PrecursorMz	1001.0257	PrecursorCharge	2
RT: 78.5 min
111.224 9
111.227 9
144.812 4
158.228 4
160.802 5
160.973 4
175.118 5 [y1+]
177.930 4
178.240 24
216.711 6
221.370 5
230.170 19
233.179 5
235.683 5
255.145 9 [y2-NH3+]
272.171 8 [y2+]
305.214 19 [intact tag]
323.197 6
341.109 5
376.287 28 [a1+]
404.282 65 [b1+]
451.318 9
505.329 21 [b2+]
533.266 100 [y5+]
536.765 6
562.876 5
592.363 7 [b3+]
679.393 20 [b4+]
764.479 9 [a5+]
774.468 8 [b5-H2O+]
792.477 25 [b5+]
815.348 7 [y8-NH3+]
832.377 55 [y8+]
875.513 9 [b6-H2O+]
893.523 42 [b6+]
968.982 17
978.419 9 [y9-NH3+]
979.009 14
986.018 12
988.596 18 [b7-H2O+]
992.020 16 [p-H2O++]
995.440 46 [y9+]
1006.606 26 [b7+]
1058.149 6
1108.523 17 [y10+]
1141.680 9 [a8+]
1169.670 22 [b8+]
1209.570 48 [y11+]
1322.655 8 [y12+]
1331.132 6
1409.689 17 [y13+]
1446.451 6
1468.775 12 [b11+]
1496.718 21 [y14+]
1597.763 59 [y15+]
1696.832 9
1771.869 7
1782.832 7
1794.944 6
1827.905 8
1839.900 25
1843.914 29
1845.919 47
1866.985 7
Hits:
1. (tmtpro)-VTSSITIYPSDSSSPR: 99%
PTMs: a TMTpro tag on the N-terminus
Formula: C80[13C]7H142N20[15N]2O31
Error: -0.9 ppm
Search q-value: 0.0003
From protein: Leucine zipper protein 1 (LUZP1, Q86V48)
Protein positions: 792-807
Organism: Homo sapiens

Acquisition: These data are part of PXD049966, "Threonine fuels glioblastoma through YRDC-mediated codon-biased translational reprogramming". Species of origin: Homo sapiens. Experimental condition: strain: GSC456; material: glioblastoma stem cells; health: glioblastoma; fraction: 04. Digestion was done with trypsin. Instrument: Orbitrap Fusion Lumos, HCD.